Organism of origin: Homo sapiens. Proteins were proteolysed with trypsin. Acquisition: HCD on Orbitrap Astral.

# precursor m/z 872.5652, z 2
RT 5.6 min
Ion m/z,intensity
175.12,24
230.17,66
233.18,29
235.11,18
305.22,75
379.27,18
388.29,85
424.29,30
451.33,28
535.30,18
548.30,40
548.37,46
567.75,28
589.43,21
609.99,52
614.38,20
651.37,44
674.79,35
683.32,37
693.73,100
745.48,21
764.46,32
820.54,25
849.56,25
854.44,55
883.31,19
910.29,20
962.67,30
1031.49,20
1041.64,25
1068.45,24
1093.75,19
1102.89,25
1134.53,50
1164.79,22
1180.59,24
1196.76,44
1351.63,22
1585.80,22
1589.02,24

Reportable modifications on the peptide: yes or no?
Yep: a TMTpro tag on the N-terminus, a TMTpro tag on K5 and a TMTpro tag on K7.

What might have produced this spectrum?
[+304.2071]-FQALK[+304.2071]PK[+304.2071]
Reliability: almost certain

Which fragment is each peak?
548.37 y(2) | 1093.75 y(4) | 1164.79 y(5) | 651.37 b(3) | 764.46 b(4) | 1196.76 b(5) | 424.29 a(1) | 305.22 tag ion

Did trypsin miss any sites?
No missed cleavages.